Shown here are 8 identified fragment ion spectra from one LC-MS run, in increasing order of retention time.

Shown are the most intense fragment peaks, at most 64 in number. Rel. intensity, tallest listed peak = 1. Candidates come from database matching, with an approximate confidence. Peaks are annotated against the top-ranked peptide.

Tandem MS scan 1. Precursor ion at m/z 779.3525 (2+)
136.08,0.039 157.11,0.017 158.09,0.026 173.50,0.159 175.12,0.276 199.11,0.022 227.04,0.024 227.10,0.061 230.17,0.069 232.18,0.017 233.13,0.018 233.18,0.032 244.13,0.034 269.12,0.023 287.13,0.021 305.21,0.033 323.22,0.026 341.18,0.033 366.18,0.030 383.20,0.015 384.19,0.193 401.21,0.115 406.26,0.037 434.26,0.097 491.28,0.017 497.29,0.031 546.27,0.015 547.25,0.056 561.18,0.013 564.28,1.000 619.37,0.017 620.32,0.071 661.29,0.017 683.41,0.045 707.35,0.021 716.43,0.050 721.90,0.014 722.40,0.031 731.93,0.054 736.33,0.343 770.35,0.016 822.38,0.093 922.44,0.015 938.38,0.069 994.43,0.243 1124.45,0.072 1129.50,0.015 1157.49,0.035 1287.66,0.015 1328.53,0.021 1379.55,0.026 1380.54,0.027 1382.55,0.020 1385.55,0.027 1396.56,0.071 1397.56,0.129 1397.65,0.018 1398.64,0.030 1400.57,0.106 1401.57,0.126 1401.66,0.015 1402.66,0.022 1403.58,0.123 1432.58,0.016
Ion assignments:
- imm(Y), 136.08
- y(1)-18, 157.11
- y(1)-17, 158.09
- y(1), 175.12
- internal-PE-28, 199.11
- internal-PE, 227.10
- y(2)-17, 287.13
- whole tag, 305.21
- y(3)-18, 383.20
- y(3)-17, 384.19
- y(3), 401.21
- a(1), 406.26
- b(1), 434.26
- b(2), 491.28
- y(4)-18, 546.27
- y(4)-17, 547.25
- y(4), 564.28
- b(3), 620.32
- y(5)-18, 661.29
- b(4), 707.35
- y(6), 736.33
- p-18^2, 770.35
- b(5), 822.38
- y(8), 938.38
- b(7), 994.43
- y(10), 1124.45
- a(8), 1129.50
- b(8), 1157.49
Sequences that fit: {"[TMTpro]-EGESDGDYPER": "almost certain, 99%"}
Molecular formula: C58[13C]7H97N15[15N]2O27; Calculated mass: 1556.6915 Da; Bonds covered: 8 of 10; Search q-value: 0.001

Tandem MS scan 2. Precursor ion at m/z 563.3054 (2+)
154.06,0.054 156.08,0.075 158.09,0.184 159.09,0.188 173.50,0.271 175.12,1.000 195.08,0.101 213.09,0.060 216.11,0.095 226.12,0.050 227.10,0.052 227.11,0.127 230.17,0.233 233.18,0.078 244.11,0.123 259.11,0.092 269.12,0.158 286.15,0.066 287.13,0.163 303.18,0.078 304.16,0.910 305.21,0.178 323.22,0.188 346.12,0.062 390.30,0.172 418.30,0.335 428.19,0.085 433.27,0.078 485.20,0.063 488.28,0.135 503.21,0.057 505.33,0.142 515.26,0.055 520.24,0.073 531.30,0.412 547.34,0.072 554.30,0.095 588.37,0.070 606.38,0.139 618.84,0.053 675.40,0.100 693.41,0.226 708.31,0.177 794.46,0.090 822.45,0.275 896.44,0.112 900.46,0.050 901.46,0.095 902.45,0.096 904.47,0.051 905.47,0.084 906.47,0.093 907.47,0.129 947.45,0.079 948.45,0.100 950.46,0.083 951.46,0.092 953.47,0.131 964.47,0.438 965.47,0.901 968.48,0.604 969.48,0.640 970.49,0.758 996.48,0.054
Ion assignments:
- y(1)-17, 158.09
- y(1), 175.12
- y(2)-18, 286.15
- y(2)-17, 287.13
- y(2), 304.16
- whole tag, 305.21
- internal-SEE, 346.12
- a(1), 390.30
- b(1), 418.30
- y(4)-17, 503.21
- b(2), 505.33
- y(4), 520.24
- p-18^2, 554.30
- b(3)-18, 588.37
- b(3), 606.38
- b(4)-18, 675.40
- b(4), 693.41
- y(6), 708.31
- a(5), 794.46
- b(5), 822.45
Sequences that fit: {"[TMTpro]-LSTSEER": "almost certain, 99%"}
Molecular formula: C40[13C]7H81N11[15N]2O18; Calculated mass: 1124.5998 Da; Bonds covered: 6 of 6; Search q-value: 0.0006

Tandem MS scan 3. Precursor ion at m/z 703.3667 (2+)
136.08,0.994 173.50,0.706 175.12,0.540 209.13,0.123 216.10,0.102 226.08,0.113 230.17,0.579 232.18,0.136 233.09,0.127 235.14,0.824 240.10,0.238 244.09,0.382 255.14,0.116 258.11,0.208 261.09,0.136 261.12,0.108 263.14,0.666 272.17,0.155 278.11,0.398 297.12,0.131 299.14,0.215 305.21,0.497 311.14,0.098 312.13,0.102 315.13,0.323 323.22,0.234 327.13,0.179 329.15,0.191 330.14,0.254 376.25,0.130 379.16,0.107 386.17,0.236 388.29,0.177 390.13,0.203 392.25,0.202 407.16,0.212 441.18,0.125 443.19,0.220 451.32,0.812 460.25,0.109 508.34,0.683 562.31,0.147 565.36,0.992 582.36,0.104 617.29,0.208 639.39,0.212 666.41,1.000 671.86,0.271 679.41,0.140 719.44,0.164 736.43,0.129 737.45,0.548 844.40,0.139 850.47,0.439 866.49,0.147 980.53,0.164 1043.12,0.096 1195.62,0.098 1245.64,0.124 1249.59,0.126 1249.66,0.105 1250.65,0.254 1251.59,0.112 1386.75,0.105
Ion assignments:
- internal-SGA, 216.10
- b(3)-18, 240.10
- b(3), 258.11
- whole tag, 305.21
- b(4)-18, 311.14
- b(4), 329.15
- b(5), 386.17
- b(6), 443.19
- y(1), 451.32
- y(2), 508.34
- y(3), 565.36
- y(5), 679.41
- y(6), 736.43
- y(8), 850.47
Sequences that fit: {"[Acetyl]-ASGAGGIGGGGGGGK[TMTpro]": "highly likely, 90%"}
Molecular formula: C51[13C]7H97N17[15N]2O21; Calculated mass: 1404.7282 Da; Bonds covered: 10 of 14; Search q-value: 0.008

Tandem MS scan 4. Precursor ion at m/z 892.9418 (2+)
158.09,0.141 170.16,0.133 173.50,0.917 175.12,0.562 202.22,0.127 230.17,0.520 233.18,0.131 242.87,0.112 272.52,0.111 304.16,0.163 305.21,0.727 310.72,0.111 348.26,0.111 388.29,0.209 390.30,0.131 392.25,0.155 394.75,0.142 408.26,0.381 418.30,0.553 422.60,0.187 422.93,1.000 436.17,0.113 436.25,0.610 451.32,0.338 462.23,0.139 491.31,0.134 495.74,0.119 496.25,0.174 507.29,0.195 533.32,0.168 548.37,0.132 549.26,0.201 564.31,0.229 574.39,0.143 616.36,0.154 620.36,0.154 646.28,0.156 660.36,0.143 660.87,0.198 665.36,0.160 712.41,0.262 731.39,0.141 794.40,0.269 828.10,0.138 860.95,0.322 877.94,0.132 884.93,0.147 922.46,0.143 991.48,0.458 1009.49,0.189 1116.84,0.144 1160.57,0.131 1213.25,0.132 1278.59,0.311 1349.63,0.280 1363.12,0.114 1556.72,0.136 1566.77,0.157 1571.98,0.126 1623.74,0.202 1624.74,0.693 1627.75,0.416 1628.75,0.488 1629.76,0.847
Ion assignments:
- y(1)-17, 158.09
- y(1), 175.12
- y(2), 304.16
- whole tag, 305.21
- a(1), 408.26
- b(1), 436.25
- y(4), 462.23
- y(9)^2, 496.25
- b(2), 507.29
- y(5), 549.26
- b(3), 564.31
- y(6)-17, 646.28
- b(4), 665.36
- b(5), 794.40
- b(6), 922.46
- y(9), 991.48
- b(7), 1009.49
- y(12), 1278.59
- y(13), 1349.63
Sequences that fit: {"[TMTpro]-MAGTEQSLNSASER": "almost certain, 99%"}
Molecular formula: C65[13C]7H122N20[15N]2O28S; Calculated mass: 1783.8695 Da; Bonds covered: 11 of 13; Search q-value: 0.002

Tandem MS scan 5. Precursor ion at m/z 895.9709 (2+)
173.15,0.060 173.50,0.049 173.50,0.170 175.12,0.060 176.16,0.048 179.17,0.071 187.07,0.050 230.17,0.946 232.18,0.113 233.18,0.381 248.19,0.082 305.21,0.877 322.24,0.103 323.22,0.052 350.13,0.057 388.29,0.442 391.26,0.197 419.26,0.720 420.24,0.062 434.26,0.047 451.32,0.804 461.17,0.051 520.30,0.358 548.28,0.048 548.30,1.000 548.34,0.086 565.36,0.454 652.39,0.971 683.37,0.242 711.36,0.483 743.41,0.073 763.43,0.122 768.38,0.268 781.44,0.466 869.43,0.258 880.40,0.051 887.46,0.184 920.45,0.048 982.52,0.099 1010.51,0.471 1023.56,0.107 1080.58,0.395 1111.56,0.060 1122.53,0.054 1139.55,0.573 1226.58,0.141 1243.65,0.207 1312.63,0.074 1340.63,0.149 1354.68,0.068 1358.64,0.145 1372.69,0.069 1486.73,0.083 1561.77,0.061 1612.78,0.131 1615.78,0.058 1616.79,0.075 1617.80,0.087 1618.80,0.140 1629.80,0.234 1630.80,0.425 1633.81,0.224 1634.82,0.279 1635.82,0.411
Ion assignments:
- internal-GE, 187.07
- whole tag, 305.21
- internal-EYG, 350.13
- a(1), 391.26
- b(1), 419.26
- y(1), 451.32
- a(2), 520.30
- b(2), 548.30
- y(2)-17, 548.34
- y(2), 565.36
- y(3), 652.39
- a(3), 683.37
- b(3), 711.36
- y(4)-18, 763.43
- b(4), 768.38
- y(4), 781.44
- b(5)-17, 880.40
- p-17^2, 887.46
- a(6), 982.52
- b(6), 1010.51
- y(6), 1023.56
- y(7), 1080.58
- a(7), 1111.56
- b(7)-17, 1122.53
- b(7), 1139.55
- b(8), 1226.58
- y(8), 1243.65
- a(9), 1312.63
- b(9), 1340.63
- y(9)-18, 1354.68
- y(9), 1372.69
Sequences that fit: {"[TMTpro]-NEYGELESNK[TMTpro]": "almost certain, 99%"}
Molecular formula: C65[13C]14H125N15[15N]4O27; Calculated mass: 1789.9343 Da; Bonds covered: 8 of 9; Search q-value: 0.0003

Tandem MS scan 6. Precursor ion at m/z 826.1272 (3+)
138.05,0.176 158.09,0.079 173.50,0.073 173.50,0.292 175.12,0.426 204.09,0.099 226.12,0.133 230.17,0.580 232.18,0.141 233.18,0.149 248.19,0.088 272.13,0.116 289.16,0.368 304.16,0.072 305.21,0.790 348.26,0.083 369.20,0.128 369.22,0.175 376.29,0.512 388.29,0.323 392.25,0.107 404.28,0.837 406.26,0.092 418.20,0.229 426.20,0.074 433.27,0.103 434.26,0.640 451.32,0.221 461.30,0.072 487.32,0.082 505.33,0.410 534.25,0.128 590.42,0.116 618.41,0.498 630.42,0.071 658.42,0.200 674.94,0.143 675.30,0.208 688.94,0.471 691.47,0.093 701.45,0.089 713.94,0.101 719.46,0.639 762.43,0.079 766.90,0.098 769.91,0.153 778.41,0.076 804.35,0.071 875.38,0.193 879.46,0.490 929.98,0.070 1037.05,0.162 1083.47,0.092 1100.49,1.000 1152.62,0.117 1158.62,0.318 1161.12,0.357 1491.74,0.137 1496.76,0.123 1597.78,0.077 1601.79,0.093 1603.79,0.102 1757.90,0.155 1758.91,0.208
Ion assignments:
- y(1)-17, 158.09
- y(1), 175.12
- internal-PQ, 226.12
- y(2)-17, 272.13
- y(2), 289.16
- whole tag, 305.21
- a(1), 376.29
- b(1), 404.28
- y(3), 418.20
- internal-PQAE, 426.20
- b(2)-18, 487.32
- b(2), 505.33
- a(3), 590.42
- b(3), 618.41
- internal-PQK[TMTpro], 658.42
- y(5), 675.30
- b(7)^2, 688.94
- a(4), 691.47
- b(4)-18, 701.45
- b(4), 719.46
- y(10)^2, 766.90
- y(6), 804.35
- y(7), 875.38
- y(12)^2, 879.46
- y(13)^2, 929.98
- y(15)^2, 1037.05
- y(9)-17, 1083.47
- y(9), 1100.49
- y(12), 1757.90
- y(12)+i, 1758.91
Sequences that fit: {"[TMTpro]-VTLTPQK[TMTpro]PQAEQEENR": "almost certain, 99%"}
Molecular formula: C94[13C]14H180N26[15N]4O35; Calculated mass: 2475.3578 Da; Bonds covered: 12 of 15; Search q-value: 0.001

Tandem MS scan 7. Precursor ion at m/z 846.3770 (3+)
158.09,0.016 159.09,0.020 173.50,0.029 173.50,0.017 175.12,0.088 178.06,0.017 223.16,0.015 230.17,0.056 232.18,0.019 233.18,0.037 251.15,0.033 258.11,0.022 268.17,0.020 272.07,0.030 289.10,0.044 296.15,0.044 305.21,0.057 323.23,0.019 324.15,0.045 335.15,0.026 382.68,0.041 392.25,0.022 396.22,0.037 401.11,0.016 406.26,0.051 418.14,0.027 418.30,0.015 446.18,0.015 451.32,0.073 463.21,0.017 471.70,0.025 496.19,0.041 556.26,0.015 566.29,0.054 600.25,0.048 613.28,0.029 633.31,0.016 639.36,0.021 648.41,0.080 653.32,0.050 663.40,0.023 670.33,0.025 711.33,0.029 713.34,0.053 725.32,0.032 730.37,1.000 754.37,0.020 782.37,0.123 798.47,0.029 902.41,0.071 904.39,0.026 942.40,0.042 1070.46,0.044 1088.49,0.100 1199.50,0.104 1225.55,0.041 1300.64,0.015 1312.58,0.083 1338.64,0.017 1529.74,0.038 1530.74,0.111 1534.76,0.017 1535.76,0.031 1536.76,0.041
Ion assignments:
- y(1)-17, 158.09
- imm(W), 159.09
- y(1), 175.12
- internal-LH-28, 223.16
- internal-LH, 251.15
- internal-QE, 258.11
- internal-PGL, 268.17
- internal-C[Carbamidomethyl]Q, 289.10
- internal-HW-28, 296.15
- whole tag, 305.21
- internal-HW, 324.15
- y(2), 335.15
- internal-PGLQ, 396.22
- b(1), 406.26
- internal-EC[Carbamidomethyl]Q, 418.14
- y(3)-17, 446.18
- y(3), 463.21
- internal-HWGD, 496.19
- internal-PGLQC[Carbamidomethyl], 556.26
- b(2), 566.29
- y(10)^2, 613.28
- y(5), 633.31
- b(3), 653.32
- y(6)-17, 713.34
- b(9)^2, 725.32
- y(6), 730.37
- a(4), 754.37
- b(4), 782.37
- y(8), 902.41
- b(12)^2, 904.39
- b(5), 942.40
- b(6), 1070.46
- y(9), 1088.49
- b(7), 1199.50
- y(10), 1225.55
- b(8), 1312.58
- y(11), 1338.64
Sequences that fit: {"[TMTpro]-TC[Carbamidomethyl]SEC[Carbamidomethyl]QELHWGDPGLQC[Carbamidomethyl]R": "almost certain, 99%"}
Molecular formula: C98[13C]7H162N30[15N]2O35S3; Calculated mass: 2536.1218 Da; Bonds covered: 15 of 17; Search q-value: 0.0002

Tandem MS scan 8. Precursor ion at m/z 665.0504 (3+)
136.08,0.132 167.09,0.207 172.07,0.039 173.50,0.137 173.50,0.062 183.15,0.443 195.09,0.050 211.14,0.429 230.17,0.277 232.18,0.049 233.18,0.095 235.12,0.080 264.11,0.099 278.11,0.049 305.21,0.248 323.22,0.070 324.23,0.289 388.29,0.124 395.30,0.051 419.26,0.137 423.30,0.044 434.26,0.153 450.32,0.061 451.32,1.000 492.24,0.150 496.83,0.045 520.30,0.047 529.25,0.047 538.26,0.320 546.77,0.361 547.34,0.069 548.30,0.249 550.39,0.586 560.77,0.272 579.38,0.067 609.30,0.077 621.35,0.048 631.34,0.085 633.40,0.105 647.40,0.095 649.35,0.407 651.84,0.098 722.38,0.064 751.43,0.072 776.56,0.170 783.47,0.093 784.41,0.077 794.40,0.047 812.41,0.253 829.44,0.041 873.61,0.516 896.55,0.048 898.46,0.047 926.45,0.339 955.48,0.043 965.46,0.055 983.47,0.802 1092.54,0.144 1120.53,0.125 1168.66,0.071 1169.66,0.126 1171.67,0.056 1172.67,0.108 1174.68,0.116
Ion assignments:
- imm(Y), 136.08
- internal-GH-28, 167.09
- internal-NG, 172.07
- internal-PL-28, 183.15
- internal-GH, 195.09
- internal-PL, 211.14
- internal-HP, 235.12
- internal-YN, 278.11
- whole tag, 305.21
- internal-PLL, 324.23
- b(1), 419.26
- internal-PLLV, 423.30
- y(1), 451.32
- a(2), 520.30
- b(2), 548.30
- y(2), 550.39
- b(7)^2, 560.77
- b(8)^2, 609.30
- a(3), 621.35
- b(3)-18, 631.34
- b(3), 649.35
- b(10)^2, 722.38
- y(4), 776.56
- a(4), 784.41
- b(4)-18, 794.40
- b(4), 812.41
- y(5), 873.61
- a(5), 898.46
- b(5), 926.45
- a(6), 955.48
- b(6)-18, 965.46
- b(6), 983.47
- a(7), 1092.54
- b(7), 1120.53
Sequences that fit: {"[TMTpro]-NETYNGHPLLVK[TMTpro]": "almost certain, 99%"}
Molecular formula: C78[13C]14H147N19[15N]4O25; Calculated mass: 1992.1290 Da; Bonds covered: 10 of 11; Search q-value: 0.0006

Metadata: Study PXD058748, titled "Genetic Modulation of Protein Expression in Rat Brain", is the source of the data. Species of origin: Rattus norvegicus. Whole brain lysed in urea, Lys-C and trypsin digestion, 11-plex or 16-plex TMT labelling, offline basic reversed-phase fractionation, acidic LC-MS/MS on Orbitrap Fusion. Conditions of this sample: material: whole brain. Digestion of the proteins employed trypsin. The mass spectrometer used was Orbitrap Fusion, with HCD as the fragmentation method.